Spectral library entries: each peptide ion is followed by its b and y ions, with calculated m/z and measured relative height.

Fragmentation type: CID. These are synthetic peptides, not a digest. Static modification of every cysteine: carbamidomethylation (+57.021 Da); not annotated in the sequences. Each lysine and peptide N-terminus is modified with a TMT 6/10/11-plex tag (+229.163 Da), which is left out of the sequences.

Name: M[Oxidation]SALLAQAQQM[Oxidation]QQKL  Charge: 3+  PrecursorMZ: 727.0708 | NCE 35
377.206:18 (b1)
446.760:9 (y5++)
489.360:73 (y2)
510.789:45 (y6++)
574.818:64 (y7++)
610.337:82 (y8++)
617.418:64 (y3)
648.359:73 (b4)
674.366:55 (y9++)
709.885:91 (y10++)
745.477:55 (y4)
761.443:100 (b5)
832.480:64 (b6)
892.512:55 (y5)
960.539:55 (b7)
1020.571:45 (y6)
1024.555:18 (b14++)
1031.576:36 (b8)
1148.630:18 (y7)
1159.634:36 (b9)
1287.693:9 (b10)

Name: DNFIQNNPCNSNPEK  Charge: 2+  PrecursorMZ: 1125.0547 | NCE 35
345.197:8 (b1)
376.276:23 (y1)
459.240:11 (b2)
505.318:3 (y2)
602.371:61 (y3)
606.308:20 (b3)
701.833:2 (y10++)
716.414:15 (y4)
719.393:36 (b4)
765.862:3 (y11++)
803.446:18 (y5)
847.451:29 (b5)
895.938:2 (y13++)
917.489:10 (y6)
961.494:37 (b6)
1075.537:84 (b7)
1077.520:12 (y7)
1172.590:2 (b8)
1174.572:100 (y8)
1288.615:27 (y9)
1332.620:3 (b9)
1402.658:33 (y10)
1446.663:14 (b10)
1530.717:22 (y11)
1533.695:6 (b11)
1643.801:11 (y12)
1647.738:28 (b12)
1790.869:2 (y13)
1873.834:10 (b14)
1904.912:12 (y14)

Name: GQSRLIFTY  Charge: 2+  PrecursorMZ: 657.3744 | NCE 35
283.129:22 (y2)
287.192:7 (b1)
329.695:37 (b4++)
386.237:12 (b5++)
415.250:10 (b2)
430.197:5 (y3)
442.779:40 (b6++)
502.282:48 (b3)
516.314:70 (b7++)
543.281:4 (y4)
566.837:100 (b8++)
771.467:5 (b5)
812.466:5 (y6)
884.552:23 (b6)
899.499:11 (y7)
1027.557:6 (y8)
1031.620:22 (b7)
1132.668:4 (b8)

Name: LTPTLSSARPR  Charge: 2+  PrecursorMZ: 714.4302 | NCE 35
272.172:56 (y2)
343.254:89 (b1)
428.273:31 (y3)
444.302:100 (b2)
492.783:11 (y9++)
499.310:3 (y4)
543.307:25 (y10++)
578.848:78 (b9++)
586.342:17 (y5)
627.374:78 (b10++)
642.402:36 (b4)
673.374:17 (y6)
755.486:17 (b5)
786.458:19 (y7)
842.518:17 (b6)
887.506:3 (y8)
929.551:31 (b7)
984.559:100 (y9)
1000.588:53 (b8)
1085.606:44 (y10)
1156.689:58 (b9)
1253.741:19 (b10)

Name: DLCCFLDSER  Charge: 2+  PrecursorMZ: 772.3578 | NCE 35
304.162:1 (y2)
345.197:19 (b1)
391.194:65 (y3)
458.281:8 (b2)
463.705:1 (y7++)
506.221:6 (y4)
618.312:9 (b3)
619.305:7 (y5)
766.373:3 (y6)
778.343:7 (b4)
925.411:13 (b5)
926.404:12 (y7)
1038.495:18 (b6)
1086.434:14 (y8)
1153.522:100 (b7)
1199.518:36 (y9)
1240.554:2 (b8)
1369.597:18 (b9)

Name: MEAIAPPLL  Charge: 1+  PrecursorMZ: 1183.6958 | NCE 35
361.211:1 (b1)
439.292:6 (y4)
490.253:13 (b2)
561.290:21 (b3)
674.374:38 (b4)
745.412:100 (b5)
842.464:4 (b6)
1052.601:12 (b8)

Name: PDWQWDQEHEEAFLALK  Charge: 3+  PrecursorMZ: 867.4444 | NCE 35
376.276:40 (y1)
442.250:21 (b2)
446.297:2 (y6++)
489.360:39 (y2)
560.397:56 (y3)
575.339:4 (y8++)
628.329:5 (b3)
643.869:9 (y9++)
673.481:40 (y4)
708.390:5 (y10++)
726.331:12 (b9++)
756.388:11 (b4)
772.420:18 (y11++)
790.852:30 (b10++)
820.549:40 (y5)
829.933:11 (y12++)
855.373:14 (b11++)
890.892:100 (b12++)
891.586:49 (y6)
922.973:4 (y13++)
942.467:7 (b5)
964.426:82 (b13++)
987.002:2 (y14++)
1020.629:37 (y7)
1056.487:54 (b15++)
1057.494:67 (b6)
1080.042:19 (y15++)
1113.029:5 (b16++)
1149.672:12 (y8)
1185.553:9 (b7)
1286.731:5 (y9)
1314.595:16 (b8)
1580.697:9 (b10)

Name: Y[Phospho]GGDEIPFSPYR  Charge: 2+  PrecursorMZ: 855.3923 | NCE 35
338.182:3 (y2)
435.235:12 (y3)
473.200:7 (b1)
504.761:6 (y8++)
522.267:16 (y4)
530.221:3 (b2)
562.275:2 (y9++)
587.243:5 (b3)
669.336:3 (y5)
702.270:75 (b4)
766.388:100 (y6)
831.312:43 (b5)
879.472:32 (y7)
944.396:75 (b6)
1008.515:57 (y8)
1041.449:2 (b7)
1123.542:4 (y9)
1180.563:4 (y10)
1188.518:14 (b8)
1237.585:8 (y11)
1275.550:2 (b9)
1372.602:2 (b10)
1535.666:7 (b11)

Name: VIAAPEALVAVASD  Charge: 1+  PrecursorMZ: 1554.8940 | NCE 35
442.323:3 (b2)
513.360:20 (b3)
584.397:47 (b4)
810.492:17 (b6)
881.529:38 (b7)
971.504:5 (y10)
994.613:62 (b8)
1093.682:89 (b9)
1164.719:99 (b10)
1263.787:100 (b11)
1334.824:49 (b12)
1421.857:20 (b13)

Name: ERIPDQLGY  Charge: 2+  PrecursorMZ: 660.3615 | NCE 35
239.103:4 (y2)
359.213:3 (b1)
363.229:1 (b4++)
420.742:100 (b5++)
480.245:3 (y4)
484.772:30 (b6++)
515.314:8 (b2)
541.314:26 (b7++)
569.825:26 (b8++)
628.398:8 (b3)
692.325:5 (y6)
805.409:3 (y7)
840.478:24 (b5)
961.510:5 (y8)
968.536:7 (b6)
1081.620:3 (b7)
1138.642:2 (b8)

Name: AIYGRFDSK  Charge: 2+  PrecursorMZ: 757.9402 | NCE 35
301.207:9 (b1)
376.276:9 (y1)
414.291:9 (b2)
463.308:99 (y2)
526.790:18 (b7++)
551.298:2 (y7++)
570.306:2 (b8++)
577.355:6 (b3)
578.335:6 (y3)
607.840:4 (y8++)
634.376:4 (b4)
725.403:26 (y4)
790.477:5 (b5)
937.546:3 (b6)
938.526:6 (y6)
1052.573:100 (b7)
1101.589:13 (y7)
1139.605:4 (b8)
1214.673:6 (y8)